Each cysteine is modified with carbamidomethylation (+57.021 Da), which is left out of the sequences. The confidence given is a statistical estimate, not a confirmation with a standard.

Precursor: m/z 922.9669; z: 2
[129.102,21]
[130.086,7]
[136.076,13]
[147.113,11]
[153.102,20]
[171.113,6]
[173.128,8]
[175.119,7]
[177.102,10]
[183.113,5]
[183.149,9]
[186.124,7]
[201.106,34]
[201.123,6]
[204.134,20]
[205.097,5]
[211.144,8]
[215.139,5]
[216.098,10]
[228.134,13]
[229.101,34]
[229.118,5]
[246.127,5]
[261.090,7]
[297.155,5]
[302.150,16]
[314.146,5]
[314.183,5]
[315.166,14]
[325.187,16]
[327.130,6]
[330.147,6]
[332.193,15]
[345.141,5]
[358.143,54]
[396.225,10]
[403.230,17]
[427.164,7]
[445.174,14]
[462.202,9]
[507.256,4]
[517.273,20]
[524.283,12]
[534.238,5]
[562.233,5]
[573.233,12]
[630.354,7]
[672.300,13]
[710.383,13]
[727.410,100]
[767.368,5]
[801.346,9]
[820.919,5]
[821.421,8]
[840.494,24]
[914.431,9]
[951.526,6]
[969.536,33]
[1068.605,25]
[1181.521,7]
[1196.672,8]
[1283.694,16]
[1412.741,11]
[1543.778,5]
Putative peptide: GFPMESQVELPLNAQGK
Conf.: 0.99
PTMs: none
Chemical formula: C81H129N21O26S
Monoisotopic mass: 1843.9138 Da
Mass error: +2.9 ppm
Bond coverage: 15 of 16
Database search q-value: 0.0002
Residues whose order the peaks leave open: G1-F2
Assignments:
- 129.102: y(1)-18
- 130.086: y(1)-17
- 147.113: y(1)
- 177.102: a(2)
- 183.149: int. LP-28
- 186.124: y(2)-18
- 201.106: int. PM-28
- 201.123: int. VE-28
- 204.134: y(2)
- 205.097: b(2)
- 211.144: int. LP
- 216.098: int. SQ
- 228.134: int. QV
- 229.101: int. PM
- 229.118: int. VE
- 261.090: int. ME
- 302.150: b(3)
- 314.146: int. NAQ
- 314.183: y(3)-18
- 315.166: y(3)-17
- 325.187: int. PLN
- 327.130: int. ESQ-18
- 332.193: y(3)
- 345.141: int. ESQ
- 358.143: int. PME
- 396.225: int. PLNA
- 403.230: y(4)
- 445.174: int. PMES
- 517.273: y(5)
- 524.283: int. PLNAQ
- 534.238: a(5)
- 562.233: b(5)
- 573.233: int. PMESQ
- 630.354: y(6)
- 672.300: int. PMESQV
- 710.383: y(7)-17
- 727.410: y(7)
- 820.919: y(15)^2
- 821.421: y(15)^2 13C
- 840.494: y(8)
- 951.526: y(9)-18
- 969.536: y(9)
- 1068.605: y(10)
- 1196.672: y(11)
- 1283.694: y(12)
- 1412.741: y(13)
- 1543.778: y(14)

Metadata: Sample source (organism): Roseburia intestinalis L1-82. Proteins were cut into peptides with trypsin. The instrument in this experiment was Q Exactive; ions were fragmented by HCD.